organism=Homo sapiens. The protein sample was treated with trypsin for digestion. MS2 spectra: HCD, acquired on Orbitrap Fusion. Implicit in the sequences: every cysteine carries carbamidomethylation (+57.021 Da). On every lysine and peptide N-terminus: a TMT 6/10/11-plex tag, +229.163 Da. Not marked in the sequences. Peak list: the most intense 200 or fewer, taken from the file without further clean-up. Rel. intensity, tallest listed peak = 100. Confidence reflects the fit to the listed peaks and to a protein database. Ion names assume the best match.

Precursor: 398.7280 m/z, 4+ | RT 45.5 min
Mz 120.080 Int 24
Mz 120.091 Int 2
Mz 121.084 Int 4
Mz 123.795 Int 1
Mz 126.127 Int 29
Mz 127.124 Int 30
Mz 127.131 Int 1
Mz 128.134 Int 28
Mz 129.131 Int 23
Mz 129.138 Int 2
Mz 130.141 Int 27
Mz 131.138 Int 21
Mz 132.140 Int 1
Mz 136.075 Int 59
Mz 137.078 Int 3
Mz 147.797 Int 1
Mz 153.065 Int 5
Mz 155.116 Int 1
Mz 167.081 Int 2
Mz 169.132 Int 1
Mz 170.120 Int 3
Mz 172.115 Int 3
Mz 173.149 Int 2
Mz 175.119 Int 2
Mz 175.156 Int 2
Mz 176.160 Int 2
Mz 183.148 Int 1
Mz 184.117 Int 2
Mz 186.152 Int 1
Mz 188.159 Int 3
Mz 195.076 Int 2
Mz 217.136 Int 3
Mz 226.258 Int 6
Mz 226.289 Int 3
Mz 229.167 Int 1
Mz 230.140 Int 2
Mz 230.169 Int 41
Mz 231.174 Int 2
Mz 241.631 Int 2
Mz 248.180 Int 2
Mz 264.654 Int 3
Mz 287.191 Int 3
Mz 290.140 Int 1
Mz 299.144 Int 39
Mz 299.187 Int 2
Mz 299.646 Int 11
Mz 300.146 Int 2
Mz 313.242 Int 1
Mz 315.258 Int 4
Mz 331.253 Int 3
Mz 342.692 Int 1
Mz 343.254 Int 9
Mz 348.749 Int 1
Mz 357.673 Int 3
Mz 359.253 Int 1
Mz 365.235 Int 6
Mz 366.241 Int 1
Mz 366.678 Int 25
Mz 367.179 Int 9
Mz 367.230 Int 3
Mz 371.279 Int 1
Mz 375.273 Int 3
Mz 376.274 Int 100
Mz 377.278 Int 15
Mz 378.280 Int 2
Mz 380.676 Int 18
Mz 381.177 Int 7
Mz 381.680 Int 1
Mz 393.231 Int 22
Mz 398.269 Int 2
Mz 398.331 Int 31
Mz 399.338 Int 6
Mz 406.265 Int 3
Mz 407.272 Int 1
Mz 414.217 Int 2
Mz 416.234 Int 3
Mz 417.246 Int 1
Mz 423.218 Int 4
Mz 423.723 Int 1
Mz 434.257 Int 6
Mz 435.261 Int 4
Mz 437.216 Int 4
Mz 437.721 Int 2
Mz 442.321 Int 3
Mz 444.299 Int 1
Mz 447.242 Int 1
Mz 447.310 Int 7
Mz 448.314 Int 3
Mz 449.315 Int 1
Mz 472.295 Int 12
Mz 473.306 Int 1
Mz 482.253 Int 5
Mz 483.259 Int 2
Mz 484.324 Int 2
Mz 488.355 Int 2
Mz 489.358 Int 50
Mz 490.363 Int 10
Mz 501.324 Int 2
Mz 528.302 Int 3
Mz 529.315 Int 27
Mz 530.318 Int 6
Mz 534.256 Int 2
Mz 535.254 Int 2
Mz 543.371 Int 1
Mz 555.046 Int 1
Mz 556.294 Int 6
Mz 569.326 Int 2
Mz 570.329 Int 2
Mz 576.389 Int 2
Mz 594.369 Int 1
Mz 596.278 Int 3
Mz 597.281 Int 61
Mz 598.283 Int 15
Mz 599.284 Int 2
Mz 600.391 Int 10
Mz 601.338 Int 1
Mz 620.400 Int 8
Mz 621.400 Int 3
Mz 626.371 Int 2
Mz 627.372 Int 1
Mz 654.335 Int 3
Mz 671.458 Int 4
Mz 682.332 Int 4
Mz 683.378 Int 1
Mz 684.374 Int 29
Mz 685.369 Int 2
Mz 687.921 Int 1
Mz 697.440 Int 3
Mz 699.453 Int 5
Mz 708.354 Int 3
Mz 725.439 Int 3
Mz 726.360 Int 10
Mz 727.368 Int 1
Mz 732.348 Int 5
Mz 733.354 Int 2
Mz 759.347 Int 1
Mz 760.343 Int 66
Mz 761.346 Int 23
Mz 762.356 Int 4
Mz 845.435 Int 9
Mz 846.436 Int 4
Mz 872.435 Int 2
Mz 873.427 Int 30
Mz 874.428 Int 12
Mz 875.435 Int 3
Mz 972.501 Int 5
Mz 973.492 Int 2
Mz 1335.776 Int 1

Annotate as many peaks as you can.
376.274: y1
489.358: y2
620.400: y3
367.230: b1
184.117: b1++
482.253: b2
241.631: b2++
597.281: b3
299.144: b3++
760.343: b4
380.676: b4++
873.427: b5
437.216: b5++
972.501: b6
290.140: b3-H2O++
732.348: a4
845.435: a5
136.075: imm(Y)
230.169: tag ion
126.127: reporter
127.124: reporter
127.131: reporter
128.134: reporter
129.131: reporter
129.138: reporter
130.141: reporter
131.138: reporter
132.140: reporter isotope
137.078: imm(Y) isotope
231.174: tag ion isotope
299.646: b3++ isotope
300.146: b3++ 2nd isotope
377.278: y1 isotope
378.280: y1 2nd isotope
381.177: b4++ isotope
381.680: b4++ 2nd isotope
437.721: b5++ isotope
483.259: b2 isotope
490.363: y2 isotope
598.283: b3 isotope
599.284: b3 2nd isotope
621.400: y3 isotope
733.354: a4 isotope
761.346: b4 isotope
762.356: b4 2nd isotope
846.436: a5 isotope
874.428: b5 isotope
875.435: b5 2nd isotope

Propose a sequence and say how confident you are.
  HDDYLVMLK, probability 0.99

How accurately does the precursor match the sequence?
-1.0 ppm, based on a calculated m/z of 398.7284.

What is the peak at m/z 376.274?
m/z 376.274 is due to y1, that is, the last residue (K), charge 1+.

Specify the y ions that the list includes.
y1, y2 and y3.

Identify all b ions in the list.
b1, b2, b3, b4, b5 and b6.